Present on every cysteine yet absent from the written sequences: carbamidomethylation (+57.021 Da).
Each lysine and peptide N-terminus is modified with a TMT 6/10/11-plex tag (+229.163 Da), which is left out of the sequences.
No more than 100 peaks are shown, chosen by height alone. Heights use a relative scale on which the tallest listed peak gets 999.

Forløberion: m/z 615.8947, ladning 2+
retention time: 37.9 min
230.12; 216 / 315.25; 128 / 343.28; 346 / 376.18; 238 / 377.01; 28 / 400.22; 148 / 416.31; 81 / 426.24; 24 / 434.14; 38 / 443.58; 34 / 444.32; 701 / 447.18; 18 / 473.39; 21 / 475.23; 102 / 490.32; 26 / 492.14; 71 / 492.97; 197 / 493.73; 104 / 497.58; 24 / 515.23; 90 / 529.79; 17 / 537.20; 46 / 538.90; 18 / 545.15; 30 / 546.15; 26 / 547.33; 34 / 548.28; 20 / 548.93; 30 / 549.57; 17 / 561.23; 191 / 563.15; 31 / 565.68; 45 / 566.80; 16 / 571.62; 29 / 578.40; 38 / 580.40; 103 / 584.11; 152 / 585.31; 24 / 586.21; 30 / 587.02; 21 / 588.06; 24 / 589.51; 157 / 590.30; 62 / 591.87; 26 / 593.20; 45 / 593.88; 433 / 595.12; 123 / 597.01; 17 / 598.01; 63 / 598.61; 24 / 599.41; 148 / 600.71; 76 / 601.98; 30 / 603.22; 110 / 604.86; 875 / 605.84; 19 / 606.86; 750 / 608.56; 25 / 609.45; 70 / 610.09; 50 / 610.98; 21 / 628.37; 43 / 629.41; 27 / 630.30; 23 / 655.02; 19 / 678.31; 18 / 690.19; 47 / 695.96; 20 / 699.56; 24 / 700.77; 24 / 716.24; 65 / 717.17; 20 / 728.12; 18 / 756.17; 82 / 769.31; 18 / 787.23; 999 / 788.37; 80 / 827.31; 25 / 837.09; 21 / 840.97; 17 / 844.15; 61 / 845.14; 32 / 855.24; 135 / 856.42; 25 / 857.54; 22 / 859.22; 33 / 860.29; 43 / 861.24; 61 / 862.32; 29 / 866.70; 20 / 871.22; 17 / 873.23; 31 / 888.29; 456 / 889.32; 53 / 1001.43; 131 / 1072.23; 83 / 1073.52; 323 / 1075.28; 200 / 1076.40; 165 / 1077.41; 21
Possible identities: {"LTPSQVK": "99%"}
Modified residues: only the fixed ones
Formula: C50[13C]8H101N11[15N]2O15
Mass error: -0.1 ppm
Backbone bonds with an ion: 6 of 6
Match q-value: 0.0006
From protein: DENN domain containing 4A (Dennd4a, E9Q8V6)
Location: 1838-1844
Protein's organism: Mus musculus
Measured neutral mass: 1229.775 Da
Order not shown by the fragments: none
Peak labels:
787.23	y5
606.86	p-18^2+
444.32	b2
888.29	y6
343.28	b1
376.18	y1
855.24	b6
315.25	a1
603.22	y3
475.23	y2
756.17	b5
416.31	a2
788.37	y5 M+1
889.32	y6 M+1
690.19	y4
628.37	b4
586.21	y3-17
377.01	y1 M+1
856.42	b6 M+1
426.24	b2-18

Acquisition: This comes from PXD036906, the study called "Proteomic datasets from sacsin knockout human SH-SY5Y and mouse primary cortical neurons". The analysed material came from Mus musculus. The sample was digested using trypsin. Fragmentation: CID. Fragment tolerance: 0.5 m/z.